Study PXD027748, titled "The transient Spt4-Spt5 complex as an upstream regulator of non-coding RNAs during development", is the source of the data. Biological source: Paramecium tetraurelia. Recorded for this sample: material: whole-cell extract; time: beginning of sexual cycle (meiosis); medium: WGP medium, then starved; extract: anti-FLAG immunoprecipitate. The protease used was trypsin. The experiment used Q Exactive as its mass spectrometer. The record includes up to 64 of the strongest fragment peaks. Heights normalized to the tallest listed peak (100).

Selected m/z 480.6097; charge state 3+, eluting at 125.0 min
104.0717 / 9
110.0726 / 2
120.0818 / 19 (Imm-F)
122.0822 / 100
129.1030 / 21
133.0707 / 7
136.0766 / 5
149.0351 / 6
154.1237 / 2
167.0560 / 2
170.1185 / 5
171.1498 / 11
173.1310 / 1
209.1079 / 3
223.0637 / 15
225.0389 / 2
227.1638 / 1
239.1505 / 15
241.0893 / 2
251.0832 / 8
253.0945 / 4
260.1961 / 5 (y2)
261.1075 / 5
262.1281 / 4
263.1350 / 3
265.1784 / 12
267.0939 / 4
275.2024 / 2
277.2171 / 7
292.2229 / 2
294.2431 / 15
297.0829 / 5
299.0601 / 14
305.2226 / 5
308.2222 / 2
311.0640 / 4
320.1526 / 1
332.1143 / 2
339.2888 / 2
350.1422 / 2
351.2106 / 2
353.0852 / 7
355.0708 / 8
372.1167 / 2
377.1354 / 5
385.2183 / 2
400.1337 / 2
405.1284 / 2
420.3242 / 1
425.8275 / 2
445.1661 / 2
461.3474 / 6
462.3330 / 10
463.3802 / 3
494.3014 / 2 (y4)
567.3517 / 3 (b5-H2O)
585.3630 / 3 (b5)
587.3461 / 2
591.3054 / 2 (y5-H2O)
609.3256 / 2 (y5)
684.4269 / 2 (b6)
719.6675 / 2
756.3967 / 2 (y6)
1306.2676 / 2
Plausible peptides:
1) KLLETVFDSFKI, good, 90%
Mods: none | Precursor error: +0.1 ppm | Share of listed intensity explained: 9% | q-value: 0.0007 | Protein match: Uncharacterized protein (GSPATT00023670001, A0E5C6) | Residues: 103-114 | Neutral mass: 1438.807 Da | Residues whose order the peaks leave open: K1-T5, S9-F10, K11-I12